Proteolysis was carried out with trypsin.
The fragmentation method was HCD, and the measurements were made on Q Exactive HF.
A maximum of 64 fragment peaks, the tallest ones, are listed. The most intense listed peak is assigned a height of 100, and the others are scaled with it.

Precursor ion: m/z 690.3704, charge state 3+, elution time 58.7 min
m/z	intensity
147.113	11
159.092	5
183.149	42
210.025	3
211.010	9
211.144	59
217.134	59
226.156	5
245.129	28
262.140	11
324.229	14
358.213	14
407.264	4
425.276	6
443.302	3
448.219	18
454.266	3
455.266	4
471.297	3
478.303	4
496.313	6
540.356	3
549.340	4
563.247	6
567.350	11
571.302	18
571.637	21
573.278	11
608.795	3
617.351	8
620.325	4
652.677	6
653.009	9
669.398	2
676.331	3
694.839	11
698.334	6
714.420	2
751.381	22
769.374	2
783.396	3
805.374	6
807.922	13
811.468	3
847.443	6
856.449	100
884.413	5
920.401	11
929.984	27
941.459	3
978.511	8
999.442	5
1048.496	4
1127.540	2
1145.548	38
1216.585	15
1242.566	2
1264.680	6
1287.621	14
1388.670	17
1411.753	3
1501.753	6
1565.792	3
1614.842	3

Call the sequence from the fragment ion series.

Precursor neutral mass is 2068.089 Da (m/z 690.3704, charge state 3+).

With water plus a proton (19.018) as the starting point, the y ladder from the C-terminus reads:
y1 147.113: +128.095 = K
y2 262.140: +115.027 = D
y3 448.219: +186.079 = W
y4 563.247: +115.028 = D
y5 676.331: +113.084 = L/I
y6 805.374: +129.043 = E
y7 920.401: +115.027 = D
y8 1048.496: +128.095 = K
y9 1145.548: +97.052 = P
y10 1216.585: +71.037 = A
y11 1287.621: +71.036 = A
y12 1388.670: +101.049 = T
y13 1501.753: +113.083 = L/I
y14 1614.842: +113.089 = L/I
Step from the final y ion to the whole peptide (MH+): 454.25 = a gap of unknown composition

b series, read from the N-terminus, beginning at a proton (1.007):
b2 211.144: +210.137 = a gap that fits L/I + P (order open)
b3 358.213: +147.069 = F
b4 455.266: +97.053 = P

Sequence with mass gaps: <210.137>FPLLTAAPKDELDWDK. I and L are not distinguished.

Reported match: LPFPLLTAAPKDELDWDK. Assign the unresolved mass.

210.137: LP, 210.137 by calculation
The whole peptide comes to 2068.088 Da, against 2068.089 measured.

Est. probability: 99%
Annotation: 856.449 [y15^2+], 211.144 [b2], 217.134 [int. PF-28], 183.149 [a2], 1145.548 [y9], 245.129 [int. PF], 929.984 [y16^2+], 751.381 [y13^2+], 571.637 [y15^3+ isotope], 571.302 [y15^3+], 448.219 [y3], 1388.670 [y12], 1216.585 [y10], 1287.621 [y11], 324.229 [int. PLL], 358.213 [b3], 807.922 [y14^2+], 262.140 [y2], 573.278 [y9^2+], 567.350 [int. PLLTAA], 147.113 [y1], 694.839 [y12^2+], 920.401 [y7], 653.009 [y17^3+ isotope], 978.511 [y17^2+], 425.276 [int. PLLT], 698.334 [int. PKDELD], 496.313 [int. PLLTA], 805.374 [y6], 652.677 [y17^3+], 847.443 [y15-18^2+], 563.247 [y4], 1501.753 [y13], 226.156 [int. PK], 159.092 [Imm-W], 455.266 [b4], 1048.496 [y8], 620.325 [y16^3+], 608.795 [y10^2+], 676.331 [y5], 471.297 [int. FPLL], 1614.842 [y14], 669.398 [int. PFPLLT], 1127.540 [y9-18]